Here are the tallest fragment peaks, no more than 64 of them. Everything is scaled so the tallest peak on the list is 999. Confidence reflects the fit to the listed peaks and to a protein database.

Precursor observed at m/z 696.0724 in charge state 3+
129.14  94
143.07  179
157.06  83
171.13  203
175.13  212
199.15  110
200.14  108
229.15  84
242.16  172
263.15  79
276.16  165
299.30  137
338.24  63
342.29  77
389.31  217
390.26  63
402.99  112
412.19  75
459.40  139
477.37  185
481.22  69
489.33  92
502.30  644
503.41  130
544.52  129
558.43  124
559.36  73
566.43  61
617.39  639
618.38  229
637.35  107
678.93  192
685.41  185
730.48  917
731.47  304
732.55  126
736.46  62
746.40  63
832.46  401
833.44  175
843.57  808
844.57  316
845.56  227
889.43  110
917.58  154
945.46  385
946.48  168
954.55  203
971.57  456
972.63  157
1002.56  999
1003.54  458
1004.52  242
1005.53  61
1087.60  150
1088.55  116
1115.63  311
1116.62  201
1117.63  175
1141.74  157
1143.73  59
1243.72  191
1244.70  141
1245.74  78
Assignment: AQLRSEFIGLQLLDILTR [very strong]
Monoisotopic mass: 2085.1946 Da | Precursor mass error: +0.4 ppm | Bond coverage: 12 of 17 | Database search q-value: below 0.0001 | Protein: Inverted formin-2 (Inf2, Q0GNC1) | Residues: 215-232 | Taxon: Mus musculus | Stretches of unproven order: A1-E6
Assignments: y1 (175.13), y2 (276.16), y3 (389.31), y4 (502.30), y5 (617.39), y6 (730.48), y7 (843.57), y8 (971.57), y10 (1141.74), b6 (685.41), b7 (832.46), b8 (945.46), b9 (1002.56), b10 (1115.63), b10^2 (558.43), b11 (1243.72), b12^2 (678.93), y8-17 (954.55), a8 (917.58), y1-18 or b3^2 (157.06), y3 isotope (390.26), y4 isotope (503.41), y5 isotope (618.38), y6 isotope (731.47), b7 isotope (833.44), y7 isotope (844.57), b8 isotope (946.48), y8 isotope (972.63), b9 isotope (1003.54), b10 isotope (1116.62), b11 isotope (1244.70)

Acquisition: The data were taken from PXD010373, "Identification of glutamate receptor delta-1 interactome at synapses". The sample material stems from Mus musculus. Recorded for this sample: strain: Swiss; material: brain synaptic membrane fraction; time: postnatal day 15; extract: immunoprecipitation, on-bead tryptic digest. The enzyme used for digestion was trypsin. The spectra come from Orbitrap Fusion Lumos, and fragmentation was by HCD. Fragment m/z values are accurate only to about 0.5.